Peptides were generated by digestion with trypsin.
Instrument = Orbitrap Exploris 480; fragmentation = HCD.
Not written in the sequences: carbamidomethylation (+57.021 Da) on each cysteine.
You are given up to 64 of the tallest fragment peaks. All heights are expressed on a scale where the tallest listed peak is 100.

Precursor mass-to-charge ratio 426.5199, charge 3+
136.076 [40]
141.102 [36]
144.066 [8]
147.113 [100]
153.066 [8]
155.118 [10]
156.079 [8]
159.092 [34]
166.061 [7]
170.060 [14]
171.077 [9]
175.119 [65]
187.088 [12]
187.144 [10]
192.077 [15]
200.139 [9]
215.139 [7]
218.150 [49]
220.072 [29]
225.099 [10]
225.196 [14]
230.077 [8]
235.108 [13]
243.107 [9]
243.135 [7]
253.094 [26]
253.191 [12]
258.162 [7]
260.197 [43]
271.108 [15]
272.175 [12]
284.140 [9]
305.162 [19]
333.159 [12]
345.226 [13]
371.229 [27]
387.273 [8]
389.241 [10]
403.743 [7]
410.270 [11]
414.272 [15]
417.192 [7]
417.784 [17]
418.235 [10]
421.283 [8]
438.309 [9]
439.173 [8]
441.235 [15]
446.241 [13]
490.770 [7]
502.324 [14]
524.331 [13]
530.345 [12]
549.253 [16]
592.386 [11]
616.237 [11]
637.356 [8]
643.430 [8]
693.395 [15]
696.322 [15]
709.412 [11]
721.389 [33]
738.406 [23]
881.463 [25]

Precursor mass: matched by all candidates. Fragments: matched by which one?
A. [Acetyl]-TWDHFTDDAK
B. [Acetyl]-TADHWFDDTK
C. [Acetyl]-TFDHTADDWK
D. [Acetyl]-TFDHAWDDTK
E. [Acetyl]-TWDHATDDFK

A, peptide [Acetyl]-TWDHFTDDAK. Count the b and y ions that match: 6 for A, 2 for B, 2 for C, 2 for D and 4 for E.

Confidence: 0.85
Assigned peaks:
y1: 147.113
y2: 218.150
Imm-W: 159.092
y5: 549.253
y6: 696.322
y2-H2O: 200.139
b1: 144.066
int(WDH): 439.173
y7 2+: 417.192